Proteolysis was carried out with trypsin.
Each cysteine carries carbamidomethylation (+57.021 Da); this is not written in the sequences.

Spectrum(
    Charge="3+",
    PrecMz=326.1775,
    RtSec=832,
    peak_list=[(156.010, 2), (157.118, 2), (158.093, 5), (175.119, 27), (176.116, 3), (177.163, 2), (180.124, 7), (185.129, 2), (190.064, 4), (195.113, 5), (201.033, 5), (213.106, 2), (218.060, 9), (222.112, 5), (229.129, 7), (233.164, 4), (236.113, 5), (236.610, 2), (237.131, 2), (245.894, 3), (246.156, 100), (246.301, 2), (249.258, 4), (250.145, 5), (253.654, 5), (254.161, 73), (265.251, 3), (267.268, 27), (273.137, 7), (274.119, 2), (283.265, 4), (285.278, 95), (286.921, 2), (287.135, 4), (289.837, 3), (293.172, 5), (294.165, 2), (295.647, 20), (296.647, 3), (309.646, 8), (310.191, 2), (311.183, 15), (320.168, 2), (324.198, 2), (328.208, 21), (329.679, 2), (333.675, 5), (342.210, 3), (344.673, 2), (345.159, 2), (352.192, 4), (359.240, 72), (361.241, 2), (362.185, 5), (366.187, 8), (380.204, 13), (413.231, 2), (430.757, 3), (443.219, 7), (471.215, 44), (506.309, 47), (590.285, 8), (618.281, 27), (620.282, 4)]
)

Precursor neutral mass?
975.511 Da = 3 × (m/z − 1.00728).

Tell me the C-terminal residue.
Arginine, i.e. R.

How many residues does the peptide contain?
8 residues long.

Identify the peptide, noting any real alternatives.
RPGCFLAR (99%)

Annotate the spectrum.
ion	m/z
y1-NH3	158.093
y1	175.119
y3^2+	180.124
LA internal	185.129
GC-CO internal	190.064
GC internal	218.060
y2-NH3	229.129
b4^2+	236.113
b2-NH3	237.131
y2	246.156
y4^2+	253.654
b2	254.161
b3-H2O	293.172
b5^2+	309.646
b3	311.183
y5^2+	333.675
y3-NH3	342.210
y3	359.240
y6^2+	362.185
b6^2+	366.187
a4	443.219
b4	471.215
y4	506.309
a5	590.285
b5	618.281

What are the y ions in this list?
y1, y2, y3, y4, y5 and y6.

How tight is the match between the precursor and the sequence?
The mass error is +3.5 ppm, as the calculated m/z is 326.1764.